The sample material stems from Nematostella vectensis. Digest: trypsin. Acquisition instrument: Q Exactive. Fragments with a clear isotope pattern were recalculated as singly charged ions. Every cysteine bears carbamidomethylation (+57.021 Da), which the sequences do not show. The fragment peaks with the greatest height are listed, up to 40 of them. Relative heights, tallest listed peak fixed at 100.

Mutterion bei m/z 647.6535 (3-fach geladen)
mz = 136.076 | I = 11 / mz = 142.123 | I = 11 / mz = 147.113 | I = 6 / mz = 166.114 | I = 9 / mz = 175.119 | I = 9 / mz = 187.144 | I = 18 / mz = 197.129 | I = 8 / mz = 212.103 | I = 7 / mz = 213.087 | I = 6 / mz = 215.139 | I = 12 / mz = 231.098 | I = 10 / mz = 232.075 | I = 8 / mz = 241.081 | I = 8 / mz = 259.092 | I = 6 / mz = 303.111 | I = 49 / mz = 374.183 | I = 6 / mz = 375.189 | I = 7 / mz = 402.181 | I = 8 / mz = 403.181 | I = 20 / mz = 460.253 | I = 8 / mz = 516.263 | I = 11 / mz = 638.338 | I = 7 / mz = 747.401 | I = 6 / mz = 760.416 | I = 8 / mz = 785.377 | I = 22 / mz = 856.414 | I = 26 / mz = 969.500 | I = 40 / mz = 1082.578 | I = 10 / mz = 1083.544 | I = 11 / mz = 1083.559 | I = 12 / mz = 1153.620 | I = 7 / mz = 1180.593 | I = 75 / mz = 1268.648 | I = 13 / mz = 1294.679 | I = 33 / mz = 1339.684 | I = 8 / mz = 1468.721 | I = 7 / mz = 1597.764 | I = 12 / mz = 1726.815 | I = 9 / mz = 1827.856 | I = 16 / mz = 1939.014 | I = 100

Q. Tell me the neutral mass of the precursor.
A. (m/z − 1.00728) × 3 = 1939.939 Da.

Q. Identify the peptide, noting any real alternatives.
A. ITEEEADAILAGHEDTVK
Estimated confidence: 0.99
Not ruled out: none

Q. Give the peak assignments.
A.
- y(1), 147.113
- a(2), 187.144
- b(2)-H2O, 197.129
- b(2), 215.139
- y(7), 785.377
- y(8), 856.414
- y(9), 969.500
- y(10), 1082.578
- y(11), 1153.620
- y(12), 1268.648
- y(13), 1339.684
- y(14), 1468.721
- y(15), 1597.764
- y(16), 1726.815
- y(17), 1827.856